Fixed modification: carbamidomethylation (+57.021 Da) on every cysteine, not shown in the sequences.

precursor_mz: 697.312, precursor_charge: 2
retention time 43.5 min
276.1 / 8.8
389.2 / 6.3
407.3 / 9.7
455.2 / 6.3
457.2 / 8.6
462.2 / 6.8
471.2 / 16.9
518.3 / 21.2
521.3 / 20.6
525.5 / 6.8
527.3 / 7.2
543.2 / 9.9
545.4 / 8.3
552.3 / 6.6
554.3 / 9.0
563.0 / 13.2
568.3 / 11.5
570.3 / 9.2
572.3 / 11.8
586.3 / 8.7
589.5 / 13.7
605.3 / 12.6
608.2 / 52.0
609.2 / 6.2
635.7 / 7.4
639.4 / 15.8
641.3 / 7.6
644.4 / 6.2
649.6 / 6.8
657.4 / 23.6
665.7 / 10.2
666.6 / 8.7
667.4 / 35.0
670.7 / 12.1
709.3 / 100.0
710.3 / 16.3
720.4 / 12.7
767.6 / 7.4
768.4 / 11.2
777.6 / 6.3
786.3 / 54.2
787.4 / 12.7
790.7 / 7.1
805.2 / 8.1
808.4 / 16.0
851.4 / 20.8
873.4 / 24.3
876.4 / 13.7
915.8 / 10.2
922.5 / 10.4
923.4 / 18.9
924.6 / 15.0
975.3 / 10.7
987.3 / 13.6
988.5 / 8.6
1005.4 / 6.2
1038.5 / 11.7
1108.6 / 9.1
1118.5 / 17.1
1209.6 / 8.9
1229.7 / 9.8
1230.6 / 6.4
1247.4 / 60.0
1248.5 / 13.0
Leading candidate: LELDDVTSNMEQ
Match confidence: very high
PTMs: none
Formula: C56H92N14O25S
Cleavages seen: 9 of 11
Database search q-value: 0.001
Cleavage: one end was not made by the enzyme
What each peak is: y2 276.1, y3-18 389.2, b4 471.2, y4 521.3, b5-18 568.3, b5 586.3, y5 608.2, y5 isotope 609.2, b6-18 667.4, y6 709.3, y6 isotope 710.3, b7-18 768.4, b7 786.3, b7 isotope 787.4, y7 808.4, b8 873.4, y8 923.4, b9 987.3, b9 isotope 988.5, y9 1038.5, b10 1118.5, b11 1247.4, b11 isotope 1248.5

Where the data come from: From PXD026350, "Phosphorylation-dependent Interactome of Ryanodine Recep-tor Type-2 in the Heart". Origin (species): Mus musculus. Experimental condition: material: heart ventricle lysate; treatment: IgG isotype control antibody. The proteins had been digested by trypsin. For these measurements the instrument was LTQ Orbitrap Discovery and fragmentation was done by CID. Expect fragment mass errors of up to 0.5 m/z.